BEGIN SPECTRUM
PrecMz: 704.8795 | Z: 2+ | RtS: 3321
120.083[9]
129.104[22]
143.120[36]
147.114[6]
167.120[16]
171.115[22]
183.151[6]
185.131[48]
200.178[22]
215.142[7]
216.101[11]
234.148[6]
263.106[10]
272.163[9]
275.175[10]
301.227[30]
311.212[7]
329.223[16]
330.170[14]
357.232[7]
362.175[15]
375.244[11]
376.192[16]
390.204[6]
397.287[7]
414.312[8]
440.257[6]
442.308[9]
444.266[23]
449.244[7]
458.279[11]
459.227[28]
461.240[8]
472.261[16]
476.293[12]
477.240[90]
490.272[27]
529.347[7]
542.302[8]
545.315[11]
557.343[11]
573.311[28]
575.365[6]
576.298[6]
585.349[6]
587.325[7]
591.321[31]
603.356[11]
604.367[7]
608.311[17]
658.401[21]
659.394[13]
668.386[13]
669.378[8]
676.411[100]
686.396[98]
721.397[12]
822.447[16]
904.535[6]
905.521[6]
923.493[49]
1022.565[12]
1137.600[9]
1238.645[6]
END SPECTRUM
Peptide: GITN(+0.98)VTTIFADGAK 99%
Mods: deamidation on N4; Molecular formula: C62H101N15O22; Monoisotopic mass: 1407.7246 Da; Backbone bonds with an ion: 11 of 13; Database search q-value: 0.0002
Fragment matches: 120.083 -> imm. F, 129.104 -> y1-H2O, 143.120 -> a2, 147.114 -> y1, 171.115 -> b2, 272.163 -> b3, 275.175 -> y3, 390.204 -> y4, 461.240 -> y5, 608.311 -> y6, 721.397 -> y7, 822.447 -> y8, 923.493 -> y9, 1022.565 -> y10, 1137.600 -> y11, 1238.645 -> y12

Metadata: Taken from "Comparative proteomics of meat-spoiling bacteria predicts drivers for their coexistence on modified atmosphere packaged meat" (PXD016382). Experimental condition: material: bacterial cells; medium: meat simulation medium; time: exponential growth phase. Protease used: trypsin. Fragmentation: HCD; instrument: Q Exactive HF-X.